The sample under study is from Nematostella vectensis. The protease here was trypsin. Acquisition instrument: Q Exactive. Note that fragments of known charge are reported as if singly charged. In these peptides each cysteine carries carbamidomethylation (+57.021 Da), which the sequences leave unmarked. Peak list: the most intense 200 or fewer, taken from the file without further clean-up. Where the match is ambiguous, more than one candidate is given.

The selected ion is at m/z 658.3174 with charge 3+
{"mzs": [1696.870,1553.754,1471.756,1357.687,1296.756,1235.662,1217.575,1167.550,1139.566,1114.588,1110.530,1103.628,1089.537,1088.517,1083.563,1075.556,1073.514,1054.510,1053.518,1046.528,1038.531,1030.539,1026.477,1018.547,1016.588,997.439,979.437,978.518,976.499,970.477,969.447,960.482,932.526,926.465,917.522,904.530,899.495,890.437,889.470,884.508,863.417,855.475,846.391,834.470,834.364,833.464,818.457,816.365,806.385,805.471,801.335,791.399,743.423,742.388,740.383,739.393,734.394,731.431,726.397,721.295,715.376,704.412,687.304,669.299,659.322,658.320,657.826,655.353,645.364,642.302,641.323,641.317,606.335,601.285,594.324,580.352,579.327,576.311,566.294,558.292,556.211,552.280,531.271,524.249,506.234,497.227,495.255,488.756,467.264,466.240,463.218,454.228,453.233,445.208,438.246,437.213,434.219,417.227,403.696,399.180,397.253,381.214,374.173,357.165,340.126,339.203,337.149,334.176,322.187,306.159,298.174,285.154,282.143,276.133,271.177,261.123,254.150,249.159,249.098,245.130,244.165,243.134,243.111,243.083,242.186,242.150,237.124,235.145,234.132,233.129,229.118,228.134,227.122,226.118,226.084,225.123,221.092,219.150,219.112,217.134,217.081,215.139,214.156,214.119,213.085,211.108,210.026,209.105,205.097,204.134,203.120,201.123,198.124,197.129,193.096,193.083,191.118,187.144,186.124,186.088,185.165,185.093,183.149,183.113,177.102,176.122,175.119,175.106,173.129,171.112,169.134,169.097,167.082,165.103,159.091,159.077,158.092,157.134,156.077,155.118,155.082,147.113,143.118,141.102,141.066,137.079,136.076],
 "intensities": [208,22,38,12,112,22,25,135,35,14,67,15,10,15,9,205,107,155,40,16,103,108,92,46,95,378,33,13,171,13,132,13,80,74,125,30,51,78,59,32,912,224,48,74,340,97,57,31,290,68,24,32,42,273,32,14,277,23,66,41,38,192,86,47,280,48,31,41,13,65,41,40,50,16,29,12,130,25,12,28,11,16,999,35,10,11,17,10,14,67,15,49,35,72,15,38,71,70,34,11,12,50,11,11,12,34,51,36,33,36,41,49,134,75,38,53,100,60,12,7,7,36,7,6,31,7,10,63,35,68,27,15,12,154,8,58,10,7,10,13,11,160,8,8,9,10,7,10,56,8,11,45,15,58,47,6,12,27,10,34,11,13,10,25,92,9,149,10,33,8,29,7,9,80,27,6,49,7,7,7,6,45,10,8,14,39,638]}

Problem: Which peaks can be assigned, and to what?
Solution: 531.271 = y4; 863.417 = y7; 136.076 = immonium Y; 997.439 = b8; 834.364 = b7; 806.385 = y6; 976.499 = y8; 226.118 = internal QP; 175.119 = y1; 1167.550 = b10; 969.447 = a8; 177.102 = internal GF-28; 687.304 = b6; 276.133 = internal FQ; 434.219 = y3; 1110.530 = b9; 642.302 = y5-17; 205.097 = internal GF; 158.092 = y1-17; 846.391 = y7-17; 658.320 = precursor(3+); 669.299 = b6-18; 137.079 = immonium Y 13C; 437.213 = b4; 306.159 = y2; 334.176 = internal YLG; 524.249 = b5; 1139.566 = y9; 403.696 = y6(2+); 979.437 = b8-18; 322.187 = b3; 816.365 = b7-18; 198.124 = internal QP-28; 340.126 = internal HDS; 227.122 = internal QP 13C; 506.234 = b5-18; 488.756 = y8(2+); 219.112 = b4(2+); 143.118 = internal LG-28; 176.122 = y1 13C; 171.112 = internal LG; 157.134 = a2

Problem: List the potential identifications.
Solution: LAHDSYFYLGFQPQMR, probability 0.99

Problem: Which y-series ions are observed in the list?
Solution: y1, y2, y3, y4, y6, y7, y8 and y9.

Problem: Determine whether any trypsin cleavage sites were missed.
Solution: Zero.